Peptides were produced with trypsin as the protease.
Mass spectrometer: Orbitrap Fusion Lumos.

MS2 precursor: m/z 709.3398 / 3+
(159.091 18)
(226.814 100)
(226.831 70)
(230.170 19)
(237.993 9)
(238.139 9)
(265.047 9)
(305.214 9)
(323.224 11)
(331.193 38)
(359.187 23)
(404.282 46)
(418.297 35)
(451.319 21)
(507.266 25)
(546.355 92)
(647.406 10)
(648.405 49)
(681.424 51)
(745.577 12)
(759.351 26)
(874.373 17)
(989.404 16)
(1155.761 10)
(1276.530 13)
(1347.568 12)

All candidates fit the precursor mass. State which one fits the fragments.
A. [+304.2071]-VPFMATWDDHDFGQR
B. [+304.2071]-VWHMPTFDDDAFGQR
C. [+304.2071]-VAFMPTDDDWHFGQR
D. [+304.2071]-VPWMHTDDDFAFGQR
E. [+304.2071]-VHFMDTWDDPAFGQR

Option A. Matches (b and y ions) = 8 for A, 2 for B, 3 for C, 2 for D and 2 for E.

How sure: very strong, 99%
Ion assignments:
| m/z | ion |
|---|---|
| 648.405 | b3 |
| 404.282 | b1 |
| 759.351 | y6 |
| 507.266 | y4 |
| 159.091 | imm. W |
| 874.373 | y7 |
| 989.404 | y8 |
| 1276.530 | y10 |
| 1347.568 | y11 |
| 305.214 | cleaved tag |